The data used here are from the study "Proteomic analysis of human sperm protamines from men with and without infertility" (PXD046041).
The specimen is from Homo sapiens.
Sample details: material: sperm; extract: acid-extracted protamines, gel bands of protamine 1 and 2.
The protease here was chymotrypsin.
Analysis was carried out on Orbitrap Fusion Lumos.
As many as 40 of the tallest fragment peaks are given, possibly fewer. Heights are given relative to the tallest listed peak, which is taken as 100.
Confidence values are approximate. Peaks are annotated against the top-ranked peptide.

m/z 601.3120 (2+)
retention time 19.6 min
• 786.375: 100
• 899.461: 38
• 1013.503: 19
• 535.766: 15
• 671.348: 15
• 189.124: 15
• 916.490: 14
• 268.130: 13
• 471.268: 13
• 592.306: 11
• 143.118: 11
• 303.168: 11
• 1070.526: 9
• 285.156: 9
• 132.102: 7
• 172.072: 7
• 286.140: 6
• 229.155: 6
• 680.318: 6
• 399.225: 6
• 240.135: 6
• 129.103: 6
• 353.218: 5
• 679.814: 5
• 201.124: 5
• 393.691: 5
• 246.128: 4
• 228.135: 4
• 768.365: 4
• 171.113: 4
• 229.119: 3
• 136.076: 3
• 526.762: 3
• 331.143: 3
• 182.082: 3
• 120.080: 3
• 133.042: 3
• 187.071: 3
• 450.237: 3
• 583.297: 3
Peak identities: y(1) +L 132.102, y(2) +G 189.124, y(3) +N 303.168, b(4) 471.268, b(6) +EA 671.348, b(7) +D 786.375, b(7)^2+ 393.691, b(8) +I 899.461, b(8)^2+ 450.237, b(9) +N 1013.503, b(10) +G 1070.526, b(10)^2+ 535.766, y(2)-18 171.113, y(3)-18 285.156, y(3)-17 286.140, y(4)-17 399.225, b(7)-18 768.365, b(10)-18^2+ 526.762, precursor-18^2+ 592.306, internal-NG 172.072, internal-AD 187.071, internal-VE-28 201.124, internal-IN 228.135, internal-VE 229.119
Proposed peptide: RQSVEADINGL
Certainty: firm, 99%
Lower-ranked matches: none
Mods: none; Calculated mass: 1200.6099 Da; Precursor mass error: -0.3 ppm; Matched intensity: 77%; Backbone bonds with an ion: 6 of 10; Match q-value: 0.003; Observed mass: 1200.609 Da; Residues whose order the peaks leave open: R1-V4, E5-A6